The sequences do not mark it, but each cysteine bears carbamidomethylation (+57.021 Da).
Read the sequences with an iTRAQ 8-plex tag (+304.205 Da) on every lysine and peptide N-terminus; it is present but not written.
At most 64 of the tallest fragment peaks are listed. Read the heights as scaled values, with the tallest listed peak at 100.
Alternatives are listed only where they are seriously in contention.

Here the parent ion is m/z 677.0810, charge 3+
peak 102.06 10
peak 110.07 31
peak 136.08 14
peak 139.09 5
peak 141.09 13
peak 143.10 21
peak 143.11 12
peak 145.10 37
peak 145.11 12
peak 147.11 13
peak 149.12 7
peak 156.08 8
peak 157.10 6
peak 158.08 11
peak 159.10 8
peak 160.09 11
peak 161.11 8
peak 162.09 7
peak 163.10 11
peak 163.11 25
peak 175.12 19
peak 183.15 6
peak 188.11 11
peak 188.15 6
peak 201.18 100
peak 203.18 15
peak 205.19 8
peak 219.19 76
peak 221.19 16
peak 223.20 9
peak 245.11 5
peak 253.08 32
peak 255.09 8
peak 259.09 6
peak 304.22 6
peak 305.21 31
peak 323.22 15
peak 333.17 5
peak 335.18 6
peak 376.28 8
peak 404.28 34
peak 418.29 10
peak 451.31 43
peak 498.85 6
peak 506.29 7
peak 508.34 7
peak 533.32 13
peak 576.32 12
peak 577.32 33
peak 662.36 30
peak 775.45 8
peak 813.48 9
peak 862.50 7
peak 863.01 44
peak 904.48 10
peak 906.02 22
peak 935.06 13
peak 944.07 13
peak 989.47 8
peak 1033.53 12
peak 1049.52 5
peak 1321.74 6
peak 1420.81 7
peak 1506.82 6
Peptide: VEEIEEIKK, secure, 99%
Precursor mass error: -1.1 ppm
Share of listed intensity explained: 21%
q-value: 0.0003
Protein match: Paramyosin (C7M84_006921, A0A3R7QCP1)
Location: 267-275
Species: Penaeus vannamei
Observed mass: 2028.221 Da
Residues the ladder does not order: I7-K8
Ion assignments: 102.06: imm. E | 305.21: tag ion | 376.28: a1 | 404.28: b1 | 451.31: y1 | 498.85: y3^2 | 533.32: b2 | 662.36: b3 | 775.45: b4 | 813.48: y8^2 | 904.48: b5 | 1033.53: b6

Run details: Taxon: Penaeus vannamei. Conditions of this sample: material: hepatopancreas; treatment: white spot syndrome virus infection; time: 12 h post infection. Digest: trypsin. Measurements were performed with Q Exactive HF as the instrument.